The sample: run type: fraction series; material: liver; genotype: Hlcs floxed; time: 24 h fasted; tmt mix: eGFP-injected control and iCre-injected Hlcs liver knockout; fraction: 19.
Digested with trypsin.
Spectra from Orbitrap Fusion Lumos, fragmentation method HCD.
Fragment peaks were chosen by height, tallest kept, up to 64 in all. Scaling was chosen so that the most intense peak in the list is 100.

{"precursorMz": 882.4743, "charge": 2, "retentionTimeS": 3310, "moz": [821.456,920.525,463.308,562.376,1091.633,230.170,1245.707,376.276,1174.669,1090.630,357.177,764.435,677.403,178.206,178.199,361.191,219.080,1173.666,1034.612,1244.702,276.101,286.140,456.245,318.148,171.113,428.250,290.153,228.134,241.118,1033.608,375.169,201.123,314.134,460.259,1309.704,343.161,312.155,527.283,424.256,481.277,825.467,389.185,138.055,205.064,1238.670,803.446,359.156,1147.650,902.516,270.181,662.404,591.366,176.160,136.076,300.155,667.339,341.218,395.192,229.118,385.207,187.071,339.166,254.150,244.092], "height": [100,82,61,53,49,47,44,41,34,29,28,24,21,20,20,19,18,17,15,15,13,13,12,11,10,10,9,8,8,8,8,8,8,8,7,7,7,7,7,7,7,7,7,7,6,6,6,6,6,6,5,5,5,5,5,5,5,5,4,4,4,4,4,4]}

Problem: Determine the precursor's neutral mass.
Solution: 1762.934 Da, which is the difference m/z − 1.00728 multiplied by 2.

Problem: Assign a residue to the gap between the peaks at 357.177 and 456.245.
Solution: The match is valine (V): gap 99.068, residue mass 99.068.

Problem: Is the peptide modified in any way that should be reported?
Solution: Yes. Mods: oxidation on M7 and a TMT 6/10/11-plex tag on K16.

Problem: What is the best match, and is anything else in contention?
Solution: ADIGVAM[Oxidation]GIVGSDVSK[TMT6plex]
How sure: 0.99
Other candidates: none

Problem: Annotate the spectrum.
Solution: y1 (376.276) | y2 (463.308) | y3 (562.376) | y4 (677.403) | y5 (764.435) | y6 (821.456) | y7 (920.525) | y8 (1033.608) | y9 (1090.630) | b2 (187.071) | b3 (300.155) | b4 (357.177) | b5 (456.245) | b6 (527.283) | y6-H2O (803.446) | y7-H2O (902.516) | y10-CH4SO (1173.666) | y11-CH4SO (1244.702) | b4-H2O (339.166) | b8-CH4SO (667.339) | a5 (428.250) | int(IG) (171.113) | int(DI-CO) (201.123) | int(M[Oxidation]G) (205.064) | int(AM[Oxidation]) (219.080) | int(GVA) (228.134) | int(DI) (229.118) | int(IGV) (270.181) | int(AM[Oxidation]G) (276.101) | int(DIG) (286.140) | int(VAM[Oxidation]) (318.148) | int(IGVA) (341.218) | int(VGSD) (359.156) | int(GVAM[Oxidation]) (375.169) | int(DIGV) (385.207) | int(AM[Oxidation]GI) (389.185) | tag ion (230.170)